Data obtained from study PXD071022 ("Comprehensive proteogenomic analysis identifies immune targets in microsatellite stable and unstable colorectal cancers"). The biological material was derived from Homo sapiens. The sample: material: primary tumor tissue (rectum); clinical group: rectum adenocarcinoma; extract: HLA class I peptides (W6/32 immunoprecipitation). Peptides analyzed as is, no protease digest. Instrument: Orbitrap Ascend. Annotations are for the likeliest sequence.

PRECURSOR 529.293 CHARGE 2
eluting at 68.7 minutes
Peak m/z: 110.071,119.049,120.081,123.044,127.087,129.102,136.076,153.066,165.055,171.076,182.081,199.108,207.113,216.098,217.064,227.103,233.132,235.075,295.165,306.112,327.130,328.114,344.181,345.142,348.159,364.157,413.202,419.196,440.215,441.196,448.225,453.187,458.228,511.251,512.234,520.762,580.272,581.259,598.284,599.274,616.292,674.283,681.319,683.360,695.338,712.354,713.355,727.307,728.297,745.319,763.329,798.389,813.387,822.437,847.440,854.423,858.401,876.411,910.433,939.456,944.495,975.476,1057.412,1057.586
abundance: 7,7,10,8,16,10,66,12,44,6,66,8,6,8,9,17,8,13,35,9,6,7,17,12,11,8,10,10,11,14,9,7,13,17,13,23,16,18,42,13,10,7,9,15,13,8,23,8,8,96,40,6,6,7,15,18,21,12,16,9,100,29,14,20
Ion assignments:
| m/z | ion |
|---|---|
| 847.440 | y7 |
| 944.495 | y8 |
| 798.389 | b7 |
Interpretation: IPDETLEKL, 0.90
Mods: none | Bond coverage: 3 of 8 | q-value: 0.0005 | Source protein: Complex I assembly factor ACAD9, mitochondrial (ACAD9, Q9H845) | Position in protein: 93-101 | Neutral mass: 1056.571 Da | Order not shown by the fragments: D3-E7, K8-L9